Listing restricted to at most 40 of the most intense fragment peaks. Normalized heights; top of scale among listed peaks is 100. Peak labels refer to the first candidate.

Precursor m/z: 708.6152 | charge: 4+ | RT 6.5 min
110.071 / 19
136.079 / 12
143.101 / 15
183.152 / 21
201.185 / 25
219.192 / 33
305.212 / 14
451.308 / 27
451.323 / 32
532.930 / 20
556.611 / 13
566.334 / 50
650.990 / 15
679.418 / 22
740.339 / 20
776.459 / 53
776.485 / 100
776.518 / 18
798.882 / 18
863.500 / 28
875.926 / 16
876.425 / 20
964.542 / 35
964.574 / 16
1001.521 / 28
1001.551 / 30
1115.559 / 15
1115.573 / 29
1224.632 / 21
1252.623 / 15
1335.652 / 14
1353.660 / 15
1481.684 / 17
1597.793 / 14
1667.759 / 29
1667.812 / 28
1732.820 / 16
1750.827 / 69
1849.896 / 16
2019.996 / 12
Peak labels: y1 +K(+304.21) = 451.323; y2 +D = 566.334; y3 +I = 679.418; y4 +P = 776.485; y5 +S = 863.500; y6 +T = 964.574; b6 = 1001.521; b8 +GG = 1115.573; b9 +H = 1252.623; b10 +T = 1353.660; b12^2 +EN = 798.882; b12^3 = 532.930; b13 +A = 1667.812; b13^3 = 556.611; b10-H2O = 1335.652; b14-H2O = 1750.827; b14-H2O^2 = 875.926; b14-NH3^2 = 876.425; b15-H2O = 1849.896; a9 = 1224.632; imm(H) = 110.071; intact tag = 305.212
Candidate: (+304.21)-ERQPADGGHTENATVTSPIDK(+304.21) (confidence 99%)
Chemical formula: C105[13C]14H195N35[15N]2O42
Precursor mass error: -12.5 ppm
Intensity explained: 60%
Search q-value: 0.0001
Source protein: Protein SPIRAL1-like (Ahy_B10g105725, A0A444X8P6)
Protein positions: 53-73

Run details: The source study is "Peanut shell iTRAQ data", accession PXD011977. Sample origin: Arachis hypogaea. Experimental condition: run type: fraction series; material: shell; extract: high-pH reversed-phase peptide fraction; itraq channels: mixed treatment conditions. The peptides result from digestion with trypsin. The data come from TripleTOF 5600.